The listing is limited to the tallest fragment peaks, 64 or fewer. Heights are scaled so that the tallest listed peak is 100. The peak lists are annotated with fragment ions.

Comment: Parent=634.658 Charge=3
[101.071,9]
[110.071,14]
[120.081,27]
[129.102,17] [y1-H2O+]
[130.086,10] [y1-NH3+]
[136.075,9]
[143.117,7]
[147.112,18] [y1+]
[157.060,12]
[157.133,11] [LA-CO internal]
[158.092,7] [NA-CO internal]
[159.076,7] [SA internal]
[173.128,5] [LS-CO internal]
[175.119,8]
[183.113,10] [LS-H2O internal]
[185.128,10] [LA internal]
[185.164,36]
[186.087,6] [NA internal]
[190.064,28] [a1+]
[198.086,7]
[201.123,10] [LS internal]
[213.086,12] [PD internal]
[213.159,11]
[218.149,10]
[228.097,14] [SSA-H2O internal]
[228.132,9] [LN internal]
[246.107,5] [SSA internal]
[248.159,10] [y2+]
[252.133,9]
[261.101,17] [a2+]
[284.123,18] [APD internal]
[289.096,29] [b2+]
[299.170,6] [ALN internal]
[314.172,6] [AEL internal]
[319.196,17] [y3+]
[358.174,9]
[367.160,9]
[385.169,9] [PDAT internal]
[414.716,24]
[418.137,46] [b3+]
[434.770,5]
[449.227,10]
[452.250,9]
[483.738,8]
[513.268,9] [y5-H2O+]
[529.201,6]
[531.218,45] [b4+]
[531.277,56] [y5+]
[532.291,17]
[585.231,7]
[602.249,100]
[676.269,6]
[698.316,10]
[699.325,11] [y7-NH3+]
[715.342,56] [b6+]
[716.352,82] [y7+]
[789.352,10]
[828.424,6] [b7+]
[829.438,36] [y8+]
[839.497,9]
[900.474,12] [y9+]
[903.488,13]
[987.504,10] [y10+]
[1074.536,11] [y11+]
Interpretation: [Carbamidomethyl]-C[Carbamidomethyl]AELALLSSALNAPDATK - likely
Precursor neutral mass: 1900.952 Da

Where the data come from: Peptides were generated by digestion with trypsin. Instrument: Q Exactive HF; fragmentation: HCD.